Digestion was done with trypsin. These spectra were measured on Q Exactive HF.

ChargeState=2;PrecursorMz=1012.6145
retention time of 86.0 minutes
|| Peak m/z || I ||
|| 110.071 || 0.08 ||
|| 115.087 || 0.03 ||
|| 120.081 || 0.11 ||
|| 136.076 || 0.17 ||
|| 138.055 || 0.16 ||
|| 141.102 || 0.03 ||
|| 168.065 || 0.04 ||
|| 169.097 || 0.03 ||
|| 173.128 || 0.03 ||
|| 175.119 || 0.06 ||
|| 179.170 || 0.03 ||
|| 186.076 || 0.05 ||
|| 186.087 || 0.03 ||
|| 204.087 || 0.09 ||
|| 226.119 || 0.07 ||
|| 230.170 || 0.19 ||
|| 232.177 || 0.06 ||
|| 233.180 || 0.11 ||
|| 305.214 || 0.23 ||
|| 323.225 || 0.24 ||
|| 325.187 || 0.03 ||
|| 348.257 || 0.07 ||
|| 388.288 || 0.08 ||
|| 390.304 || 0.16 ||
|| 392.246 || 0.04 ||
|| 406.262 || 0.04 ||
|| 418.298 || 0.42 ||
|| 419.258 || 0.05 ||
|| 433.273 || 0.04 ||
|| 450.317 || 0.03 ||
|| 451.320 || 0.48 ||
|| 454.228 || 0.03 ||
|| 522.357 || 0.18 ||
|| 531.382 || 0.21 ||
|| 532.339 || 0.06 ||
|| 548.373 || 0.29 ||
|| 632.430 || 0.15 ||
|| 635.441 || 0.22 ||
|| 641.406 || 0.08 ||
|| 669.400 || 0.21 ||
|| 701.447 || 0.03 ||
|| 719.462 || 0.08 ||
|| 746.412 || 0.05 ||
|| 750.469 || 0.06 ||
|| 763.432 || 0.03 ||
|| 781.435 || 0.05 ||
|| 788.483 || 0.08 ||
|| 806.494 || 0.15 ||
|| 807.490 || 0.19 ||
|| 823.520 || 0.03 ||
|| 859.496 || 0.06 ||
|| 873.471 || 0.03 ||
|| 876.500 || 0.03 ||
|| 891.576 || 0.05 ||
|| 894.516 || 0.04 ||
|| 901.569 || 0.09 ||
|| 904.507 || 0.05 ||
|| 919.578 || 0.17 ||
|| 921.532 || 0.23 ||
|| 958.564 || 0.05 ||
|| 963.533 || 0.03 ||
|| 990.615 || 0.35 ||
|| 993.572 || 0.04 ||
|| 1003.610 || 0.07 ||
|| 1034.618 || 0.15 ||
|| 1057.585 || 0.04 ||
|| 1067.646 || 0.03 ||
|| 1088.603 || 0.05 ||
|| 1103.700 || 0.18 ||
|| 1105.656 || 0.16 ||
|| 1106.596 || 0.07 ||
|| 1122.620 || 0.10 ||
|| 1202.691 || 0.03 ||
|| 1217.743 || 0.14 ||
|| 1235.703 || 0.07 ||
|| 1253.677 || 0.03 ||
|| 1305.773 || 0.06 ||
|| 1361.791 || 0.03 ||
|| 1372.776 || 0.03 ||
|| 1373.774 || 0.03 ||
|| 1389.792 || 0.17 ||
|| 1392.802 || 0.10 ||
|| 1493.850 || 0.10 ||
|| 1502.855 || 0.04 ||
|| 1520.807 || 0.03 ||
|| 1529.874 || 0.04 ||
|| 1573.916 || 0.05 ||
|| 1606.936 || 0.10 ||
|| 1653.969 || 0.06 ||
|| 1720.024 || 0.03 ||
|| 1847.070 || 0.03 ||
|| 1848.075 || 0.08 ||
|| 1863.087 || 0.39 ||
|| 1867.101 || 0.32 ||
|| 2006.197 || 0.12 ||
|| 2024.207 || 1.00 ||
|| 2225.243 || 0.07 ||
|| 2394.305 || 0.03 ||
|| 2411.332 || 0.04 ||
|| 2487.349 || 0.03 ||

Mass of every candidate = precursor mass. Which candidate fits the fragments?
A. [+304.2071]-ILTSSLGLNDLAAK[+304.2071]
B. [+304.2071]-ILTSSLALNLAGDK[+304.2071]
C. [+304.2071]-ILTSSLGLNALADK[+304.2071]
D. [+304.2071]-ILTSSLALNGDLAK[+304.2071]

[+304.2071]-ILTSSLALNGDLAK[+304.2071], option D. b and y ions that find a matching peak: 15 for A, 19 for B, 14 for C and 23 for D.

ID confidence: 99%
Peak identities:
305.21 → tag ion
390.30 → a1
418.30 → b1
451.32 → y1
522.36 → y2
531.38 → b2
632.43 → b3
635.44 → y3
701.45 → b4-H2O
719.46 → b4
750.47 → y4
788.48 → b5-H2O
806.49 → b5
807.49 → y5
901.57 → b6-H2O
904.51 → y6-NH3
919.58 → b6
921.53 → y6
990.62 → b7
1003.61 → prec-H2O 2+
1034.62 → y7
1103.70 → b8
1105.66 → y8
1217.74 → b9
1305.77 → y10
1361.79 → a11
1372.78 → b11-NH3
1373.77 → b11-NH3 M+1
1389.79 → b11
1392.80 → y11
1493.85 → y12
1573.92 → b13
1606.94 → y13